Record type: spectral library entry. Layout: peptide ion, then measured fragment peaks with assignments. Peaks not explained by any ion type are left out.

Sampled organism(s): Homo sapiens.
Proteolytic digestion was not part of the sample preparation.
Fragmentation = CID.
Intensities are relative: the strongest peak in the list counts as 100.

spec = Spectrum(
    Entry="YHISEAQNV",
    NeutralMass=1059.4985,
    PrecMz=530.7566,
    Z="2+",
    mz_array=[232.129, 301.129, 360.187, 414.216, 415.196, 431.226, 463.211, 463.705, 472.217, 630.287, 647.299, 701.325, 829.383, 943.423],
    intensity_array=[35, 17, 11, 14, 10, 18, 10, 22, 100, 28, 10, 23, 96, 21],
    ion=["y2", "b2", "y3", "b3", "b7(2+)", "y4", "b8-H2O(2+)", "b8-NH3(2+)", "b8(2+)", "b5", "y6", "b6", "b7", "b8"]
)
Match confidence: high